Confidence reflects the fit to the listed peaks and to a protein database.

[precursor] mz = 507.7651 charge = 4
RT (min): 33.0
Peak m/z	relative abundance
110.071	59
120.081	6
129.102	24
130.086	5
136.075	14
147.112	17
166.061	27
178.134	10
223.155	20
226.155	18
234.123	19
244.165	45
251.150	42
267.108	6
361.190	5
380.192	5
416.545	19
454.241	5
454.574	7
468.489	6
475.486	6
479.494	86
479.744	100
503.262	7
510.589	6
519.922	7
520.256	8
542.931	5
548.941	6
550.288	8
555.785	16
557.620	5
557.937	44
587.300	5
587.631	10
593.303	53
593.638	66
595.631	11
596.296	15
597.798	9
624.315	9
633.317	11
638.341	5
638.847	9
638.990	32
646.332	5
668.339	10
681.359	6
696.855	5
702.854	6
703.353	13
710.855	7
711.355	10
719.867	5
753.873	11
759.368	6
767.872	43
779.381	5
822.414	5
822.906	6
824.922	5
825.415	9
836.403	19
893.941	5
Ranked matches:
- LHENIARPSRADFYNPK, probability 0.99
Formula: C90H138N28O26; Matched intensity: 62%; Bond coverage: 9 of 16; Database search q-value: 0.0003; Measured neutral mass: 2027.031 Da; Stretches of unproven order: N4-R7, P8-D12
Identified fragments:
immonium H 110.071
immonium F 120.081
y1-H2O 129.102
y1-NH3 130.086
immonium Y 136.075
y1 147.112
a2 223.155
y2-H2O 226.155
y2 244.165
b2 251.150
b3 380.192
b12+++ 454.241
b12+++ 13C 454.574
y16++++ 479.494
y16++++ 13C 479.744
b13+++ 503.262
y14+++ 550.288
b14+++ 557.620
y15+++ 593.303
y15+++ 13C 593.638
b15+++ 595.631
y10++ 597.798
y16+++ 638.990
y5 668.339
y12-NH3++ 702.854
y14++ 824.922

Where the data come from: The sample: organism: Glycine max; material: soybean protein isolate; extract: alkaline extraction, acid precipitation, soluble at pH 7.2, ultrafiltration 3 kDa. Enzyme used for proteolysis: trypsin. Tandem mass spectra were obtained on Orbitrap Exploris 480 by means of HCD fragmentation.